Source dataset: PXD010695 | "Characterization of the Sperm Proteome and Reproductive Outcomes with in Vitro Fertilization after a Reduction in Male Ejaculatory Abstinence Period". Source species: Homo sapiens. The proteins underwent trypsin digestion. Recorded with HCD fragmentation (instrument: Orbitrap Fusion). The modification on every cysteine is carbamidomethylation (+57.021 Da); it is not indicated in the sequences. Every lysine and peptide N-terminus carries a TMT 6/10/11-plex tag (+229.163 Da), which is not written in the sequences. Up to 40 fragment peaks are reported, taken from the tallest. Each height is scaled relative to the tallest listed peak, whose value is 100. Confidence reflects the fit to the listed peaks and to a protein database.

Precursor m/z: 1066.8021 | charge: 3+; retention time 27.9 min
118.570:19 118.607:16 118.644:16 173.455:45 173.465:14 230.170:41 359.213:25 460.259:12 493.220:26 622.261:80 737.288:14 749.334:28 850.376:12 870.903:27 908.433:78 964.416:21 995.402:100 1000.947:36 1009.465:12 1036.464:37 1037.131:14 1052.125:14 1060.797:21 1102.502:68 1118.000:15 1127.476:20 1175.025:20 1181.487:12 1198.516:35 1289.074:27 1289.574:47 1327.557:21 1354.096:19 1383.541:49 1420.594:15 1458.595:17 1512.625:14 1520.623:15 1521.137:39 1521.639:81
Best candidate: ETCEMDWSDKMEAYNIDETCGR
How sure: firm, 99%
Lower-ranked matches: n/a
Modified residues: only the fixed ones | Theoretical neutral mass: 3197.3816 Da | Share of listed intensity explained: 75% | Backbone bonds with an ion: 15 of 21 | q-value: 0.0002 | From protein: Tektin-4 (TEKT4, Q8WW24) | Location: 197-218 | Protein's organism: Homo sapiens | Observed mass: 3197.384 Da
Ions assigned:
118.570 19 unassigned
118.607 16 unassigned
118.644 16 unassigned
173.455 45 unassigned
173.465 14 unassigned
230.170 41 tag ion
359.213 25 b1
460.259 12 b2
493.220 26 y4
622.261 80 y5
737.288 14 y6
749.334 28 b4
850.376 12 y7
870.903 27 b10^2+
908.433 78 y13^2+
964.416 21 y8
995.402 100 b6
1000.947 36 b12^2+
1009.465 12 y15^2+
1036.464 37 b13^2+
1037.131 14 unassigned
1052.125 14 unassigned
1060.797 21 precursor-H2O^3+
1102.502 68 y16^2+
1118.000 15 b14^2+
1127.476 20 y9
1175.025 20 b15^2+
1181.487 12 b7
1198.516 35 y10
1289.074 27 b17^2+
1289.574 47 b17^2+ isotope
1327.557 21 y11
1354.096 19 unassigned
1383.541 49 b9
1420.594 15 y21^2+
1458.595 17 y12
1512.625 14 unassigned
1520.623 15 unassigned
1521.137 39 unassigned
1521.639 81 unassigned